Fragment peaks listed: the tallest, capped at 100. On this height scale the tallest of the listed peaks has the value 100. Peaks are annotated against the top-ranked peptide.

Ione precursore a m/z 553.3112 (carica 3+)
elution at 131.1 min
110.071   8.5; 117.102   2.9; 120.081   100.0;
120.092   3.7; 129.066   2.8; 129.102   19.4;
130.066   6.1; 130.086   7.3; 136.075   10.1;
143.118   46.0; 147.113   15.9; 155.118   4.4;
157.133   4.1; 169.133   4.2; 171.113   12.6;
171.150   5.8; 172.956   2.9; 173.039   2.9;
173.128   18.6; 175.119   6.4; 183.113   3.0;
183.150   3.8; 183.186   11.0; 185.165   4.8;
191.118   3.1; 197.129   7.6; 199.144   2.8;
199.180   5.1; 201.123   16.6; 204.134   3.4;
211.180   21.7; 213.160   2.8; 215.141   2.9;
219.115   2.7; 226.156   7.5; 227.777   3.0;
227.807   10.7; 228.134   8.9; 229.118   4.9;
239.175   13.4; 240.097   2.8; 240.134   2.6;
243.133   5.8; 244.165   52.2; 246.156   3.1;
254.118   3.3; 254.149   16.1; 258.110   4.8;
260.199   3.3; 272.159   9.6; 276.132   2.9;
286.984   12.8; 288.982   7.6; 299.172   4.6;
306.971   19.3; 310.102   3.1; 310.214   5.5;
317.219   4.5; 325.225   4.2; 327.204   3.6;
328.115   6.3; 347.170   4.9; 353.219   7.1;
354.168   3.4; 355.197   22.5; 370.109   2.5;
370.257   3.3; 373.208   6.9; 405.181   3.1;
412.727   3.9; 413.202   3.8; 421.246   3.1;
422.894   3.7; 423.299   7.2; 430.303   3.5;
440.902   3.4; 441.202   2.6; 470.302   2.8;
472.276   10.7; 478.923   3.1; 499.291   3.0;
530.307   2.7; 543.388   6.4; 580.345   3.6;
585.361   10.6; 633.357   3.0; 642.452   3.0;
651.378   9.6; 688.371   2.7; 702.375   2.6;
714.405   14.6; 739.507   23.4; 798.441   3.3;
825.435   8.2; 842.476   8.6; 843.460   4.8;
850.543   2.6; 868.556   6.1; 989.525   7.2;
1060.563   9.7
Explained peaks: 147.113 is y(1) | 244.165 is y(2) | 373.208 is y(3) | 472.276 is y(4) | 585.361 is y(5) | 714.405 is y(6) | 989.525 is y(8) | 1060.563 is y(9) | 171.113 is b(2) | 272.159 is b(3) | 470.302 is b(5) | 129.102 is y(1)-H2O | 130.086 is y(1)-NH3 | 226.156 is y(2)-H2O | 355.197 is y(3)-H2O | 825.435 is y(7)-NH3 | 412.727 is y(7)-H2O^2+ | 254.149 is b(3)-H2O | 353.219 is b(4)-H2O | 580.345 is b(6)-H2O | 651.378 is b(7)-H2O | 798.441 is b(8)-H2O | 143.118 is a(2) | 171.150 is VV-CO internal | 173.128 is TV-CO internal | 183.113 is TV-H2O internal | 185.165 is LV-CO internal | 197.129 is LT-H2O internal | 199.144 is VV internal | 201.123 is TV internal | 213.160 is LV internal | 215.141 is LT internal | 228.134 is VQ internal | 229.118 is VE internal | 240.097 is QE-H2O internal | 243.133 is EL internal | 258.110 is QE internal | 276.132 is FQ internal | 299.172 is VQA internal | 327.204 is VVQ internal | 347.170 is QAF internal | 120.081 is Imm-F
Rank 1: GLTVVQAFQELVEPK (very strong, 99%)
Mods: none
Formula: C76H124N18O23
Calculated mass: 1656.9087 Da
Matched intensity: 61%
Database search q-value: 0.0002
Taxon: Mus musculus
Neutral mass: 1656.912 Da
Order not shown by the fragments: G1-L2, F8-Q9

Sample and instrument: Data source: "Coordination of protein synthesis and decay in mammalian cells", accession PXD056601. The biological source of the sample is Mus musculus. Proteins were subjected to digestion with trypsin. Fragment spectra were generated by HCD and measured on Orbitrap Exploris 480.